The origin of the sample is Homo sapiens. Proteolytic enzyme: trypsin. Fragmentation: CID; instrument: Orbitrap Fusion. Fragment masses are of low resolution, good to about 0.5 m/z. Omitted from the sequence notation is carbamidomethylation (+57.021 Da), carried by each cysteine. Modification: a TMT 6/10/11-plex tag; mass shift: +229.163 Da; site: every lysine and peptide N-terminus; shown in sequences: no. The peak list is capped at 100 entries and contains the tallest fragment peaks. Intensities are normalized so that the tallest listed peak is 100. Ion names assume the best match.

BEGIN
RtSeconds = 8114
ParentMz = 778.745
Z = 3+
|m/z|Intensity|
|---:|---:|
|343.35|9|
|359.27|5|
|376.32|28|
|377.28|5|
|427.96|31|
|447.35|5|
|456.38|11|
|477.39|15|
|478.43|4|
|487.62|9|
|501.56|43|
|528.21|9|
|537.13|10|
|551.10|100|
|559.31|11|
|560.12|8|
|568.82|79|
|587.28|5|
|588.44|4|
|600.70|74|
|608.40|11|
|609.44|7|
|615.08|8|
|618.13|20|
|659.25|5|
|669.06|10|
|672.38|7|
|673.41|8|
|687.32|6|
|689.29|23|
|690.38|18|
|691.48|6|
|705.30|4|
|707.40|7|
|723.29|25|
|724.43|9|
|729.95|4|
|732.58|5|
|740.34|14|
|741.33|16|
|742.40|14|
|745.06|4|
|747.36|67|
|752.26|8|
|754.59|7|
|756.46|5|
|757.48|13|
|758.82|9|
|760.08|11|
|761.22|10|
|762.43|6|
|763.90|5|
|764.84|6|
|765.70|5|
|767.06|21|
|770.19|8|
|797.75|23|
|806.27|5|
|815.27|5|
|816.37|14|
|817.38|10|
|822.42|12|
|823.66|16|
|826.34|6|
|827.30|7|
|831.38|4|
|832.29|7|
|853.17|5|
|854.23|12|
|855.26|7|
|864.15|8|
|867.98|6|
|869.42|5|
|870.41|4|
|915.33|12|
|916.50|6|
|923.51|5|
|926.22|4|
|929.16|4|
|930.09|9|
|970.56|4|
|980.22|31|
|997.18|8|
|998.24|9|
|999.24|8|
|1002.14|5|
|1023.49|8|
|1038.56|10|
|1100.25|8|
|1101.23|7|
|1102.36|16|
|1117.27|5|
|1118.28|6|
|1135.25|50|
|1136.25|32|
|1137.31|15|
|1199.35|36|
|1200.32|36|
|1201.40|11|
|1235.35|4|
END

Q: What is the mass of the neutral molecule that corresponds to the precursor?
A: 2333.213 Da, where the mass equals 3 times (m/z − 1.00728).

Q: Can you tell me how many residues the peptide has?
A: The peptide is 17 residues long.

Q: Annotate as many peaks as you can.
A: y1 (376.32) | y2 (477.39) | y3 (608.40) | y4 (723.29) | y5 (822.42) | y6 (923.51) | y7 (1038.56) | y8 (1135.25) | y9^2 (618.13) | y11^2 (741.33) | b5 (707.40) | b6 (854.23) | b8^2 (551.10) | b9 (1199.35) | b9^2 (600.70) | b16^2 (980.22) | y4-18 (705.30) | y8-18^2 (559.31) | b5-18 (689.29) | a2 or b6^2 (427.96) | y1 13C (377.28) | y2 13C (478.43) | y4 13C (724.43) | b6 13C (855.26) | y8 13C (1136.25)

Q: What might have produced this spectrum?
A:
#1 EPPPGM(+15.99)FVVPDTVDMTK [0.99]

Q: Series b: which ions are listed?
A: b5, b6, b8, b9 and b16.

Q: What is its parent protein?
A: Ubiquitin-conjugating enzyme E2 Z (UBE2Z, Q9H832), residues 114 to 130.

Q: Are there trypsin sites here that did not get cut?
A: No site was missed.